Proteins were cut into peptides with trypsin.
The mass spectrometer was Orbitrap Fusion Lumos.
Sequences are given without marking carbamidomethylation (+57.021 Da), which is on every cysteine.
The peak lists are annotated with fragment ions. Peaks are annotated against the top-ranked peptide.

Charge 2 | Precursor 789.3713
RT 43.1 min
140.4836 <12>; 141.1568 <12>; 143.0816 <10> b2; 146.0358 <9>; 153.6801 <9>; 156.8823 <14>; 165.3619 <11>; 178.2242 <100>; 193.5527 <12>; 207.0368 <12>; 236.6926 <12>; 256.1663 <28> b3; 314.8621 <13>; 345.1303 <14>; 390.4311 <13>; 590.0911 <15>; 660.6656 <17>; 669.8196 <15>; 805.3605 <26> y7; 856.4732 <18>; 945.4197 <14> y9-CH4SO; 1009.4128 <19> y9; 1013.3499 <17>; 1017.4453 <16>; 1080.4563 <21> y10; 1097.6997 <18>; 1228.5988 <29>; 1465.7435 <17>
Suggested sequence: AALLEAGM[Oxidation]PESTEDK (90%)
Modifications: oxidation on M8
Theoretical neutral mass: 1576.7291 Da
Matched intensity: 23%
Backbone bonds with an ion: 5 of 14
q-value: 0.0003
Observed mass: 1576.728 Da